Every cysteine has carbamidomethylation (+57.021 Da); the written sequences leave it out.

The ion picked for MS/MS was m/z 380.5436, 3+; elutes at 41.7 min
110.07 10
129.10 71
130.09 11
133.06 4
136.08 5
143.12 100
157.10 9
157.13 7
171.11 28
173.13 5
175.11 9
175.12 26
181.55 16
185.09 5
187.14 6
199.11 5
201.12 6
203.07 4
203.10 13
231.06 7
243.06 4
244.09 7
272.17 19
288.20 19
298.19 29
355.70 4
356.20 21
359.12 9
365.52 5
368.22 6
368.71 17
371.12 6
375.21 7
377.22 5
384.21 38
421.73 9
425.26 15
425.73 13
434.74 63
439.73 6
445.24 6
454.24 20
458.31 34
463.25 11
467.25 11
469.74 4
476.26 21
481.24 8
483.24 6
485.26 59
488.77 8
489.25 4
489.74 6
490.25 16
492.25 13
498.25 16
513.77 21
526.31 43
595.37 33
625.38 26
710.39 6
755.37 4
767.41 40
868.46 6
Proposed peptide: AVTTGDHGIIR
Probability correct: 99%
Also possible: none
Molecular formula: C48H82N16O16
Calculated mass: 1138.6095 Da
Matched intensity: 53%
Cleavages seen: 8 of 10
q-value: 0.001
Protein: Coatomer subunit alpha (Copa, Q8CIE6)
Organism: Mus musculus
Observed mass: 1138.609 Da
Cleavage: one end was not made by the enzyme
What each peak is: 175.12: y(1), 288.20: y(2), 458.31: y(4), 595.37: y(5), 298.19: y(5)²⁺, 710.39: y(6), 355.70: y(6)²⁺, 767.41: y(7), 384.21: y(7)²⁺, 868.46: y(8), 434.74: y(8)²⁺, 485.26: y(9)²⁺, 171.11: b(2), 375.21: y(7)-H2O²⁺, 425.73: y(8)-H2O²⁺, 476.26: y(9)-H2O²⁺, 143.12: a(2), 173.13: internal VT-CO, 185.09: internal TT-H2O, 201.12: internal VT, 203.10: internal TT, 110.07: immonium H

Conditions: The biological material was derived from Mus musculus. Urea lysis, TCEP reduction, iodoacetamide alkylation, overnight trypsin digestion, C18 ZipTip desalting; nano-LC C18 50 cm column, 190 min gradient, Orbitrap Fusion Eclipse, positive mode, data-dependent HCD, label-free. The sample: strain: immortalized bone-marrow-derived macrophages (iBMDM); material: cells; genotype: wild type; treatment: Pam3CSK4 priming then transfected Kdo2-lipid A (double stimulation); time: 6 h priming then 24 h transfection. Enzyme used for proteolysis: trypsin. Peptide fragmentation: HCD.